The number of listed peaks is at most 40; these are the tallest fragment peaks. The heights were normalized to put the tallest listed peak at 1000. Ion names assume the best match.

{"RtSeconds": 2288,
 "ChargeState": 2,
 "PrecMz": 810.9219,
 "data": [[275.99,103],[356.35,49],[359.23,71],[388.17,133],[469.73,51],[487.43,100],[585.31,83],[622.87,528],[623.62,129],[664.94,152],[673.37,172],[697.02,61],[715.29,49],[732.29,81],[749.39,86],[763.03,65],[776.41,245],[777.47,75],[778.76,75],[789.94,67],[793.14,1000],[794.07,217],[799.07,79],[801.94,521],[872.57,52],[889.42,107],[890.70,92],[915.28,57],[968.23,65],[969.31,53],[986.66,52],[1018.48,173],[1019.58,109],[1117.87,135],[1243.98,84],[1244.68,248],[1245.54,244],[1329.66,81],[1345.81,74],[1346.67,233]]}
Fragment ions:
- b2, 275.99
- b3-H2O, 359.23
- y3, 388.17
- y4, 487.43
- b5-H2O, 585.31
- y11^2, 622.87
- y12^2, 673.37
- b6-NH3, 715.29
- b6, 732.29
- y7, 776.41
- y7+i, 777.47
- precursor-H2O^2, 801.94
- y8-NH3, 872.57
- y8, 889.42
- b8-NH3, 915.28
- y9, 1018.48
- y9+i, 1019.58
- y11, 1244.68
- y11+i, 1245.54
- b12-NH3, 1329.66
- y12, 1345.81
- b12, 1346.67
Rank 1: QFTPEEISAMVLQK 0.99
Mods: none
Source protein: Glucose-regulated protein 78, putative (Tb11.02.5450, Q384Q5)
Protein's organism: Trypanosoma brucei
Precursor neutral mass: 1619.829 Da
Residues whose order the peaks leave open: Q1-F2, P4-E5, S8-M10, Q13-K14

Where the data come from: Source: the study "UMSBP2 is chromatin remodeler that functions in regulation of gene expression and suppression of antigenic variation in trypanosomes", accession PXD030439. The sample derives from Trypanosoma brucei. The study examines whether the Trypanosoma brucei zinc-finger protein UMSBP2 acts as a chromatin remodeler. Proteins binding UMSBP2 were captured from cell lysate on an affinity column carrying UMSBP2, eluted with high salt, separated by SDS-PAGE, and gel bands were identified by LC-MS/MS. Sample conditions: material: cell lysate; treatment: affinity pull-down with TbUMSBP2 bait; extract: high-salt eluate, SDS-PAGE gel band, tryptic digest. Digestion of the proteins employed trypsin. MS2 spectra: CID, acquired on LTQ Orbitrap. Low-resolution MS/MS; allow 0.5 m/z on fragment masses.